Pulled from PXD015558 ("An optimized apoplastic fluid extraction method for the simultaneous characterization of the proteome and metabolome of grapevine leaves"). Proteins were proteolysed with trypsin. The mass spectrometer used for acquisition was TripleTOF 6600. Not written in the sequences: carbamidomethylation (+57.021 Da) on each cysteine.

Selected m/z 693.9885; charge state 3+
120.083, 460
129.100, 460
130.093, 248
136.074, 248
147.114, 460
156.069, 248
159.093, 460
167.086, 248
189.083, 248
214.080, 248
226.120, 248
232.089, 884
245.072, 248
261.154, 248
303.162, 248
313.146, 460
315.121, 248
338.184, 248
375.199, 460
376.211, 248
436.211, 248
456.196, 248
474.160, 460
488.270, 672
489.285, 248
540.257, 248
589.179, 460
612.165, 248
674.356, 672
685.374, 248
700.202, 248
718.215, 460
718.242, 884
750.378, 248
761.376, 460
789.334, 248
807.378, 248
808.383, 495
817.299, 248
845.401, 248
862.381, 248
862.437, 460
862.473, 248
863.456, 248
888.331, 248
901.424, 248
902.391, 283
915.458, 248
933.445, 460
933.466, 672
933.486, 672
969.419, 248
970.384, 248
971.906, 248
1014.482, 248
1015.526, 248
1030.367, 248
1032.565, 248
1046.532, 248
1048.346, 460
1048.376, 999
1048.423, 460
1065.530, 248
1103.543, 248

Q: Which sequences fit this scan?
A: {"SGSVPCTDDEVATSWLNNK": "90%"}

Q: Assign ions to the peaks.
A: 147.11 is y1; 261.15 is y2; 375.20 is y3; 488.27 is y4; 674.36 is y5; 761.38 is y6; 862.44 is y7; 933.49 is y8; 1032.57 is y9; 232.09 is b3; 1048.38 is b10; 129.10 is y1-H2O; 845.40 is y7-NH3; 915.46 is y8-H2O; 1015.53 is y9-NH3; 214.08 is b3-H2O; 313.15 is b4-H2O; 1030.37 is b10-H2O; 474.16 is PCTD internal; 159.09 is immonium W

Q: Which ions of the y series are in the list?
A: y1, y2, y3, y4, y5, y6, y7, y8 and y9.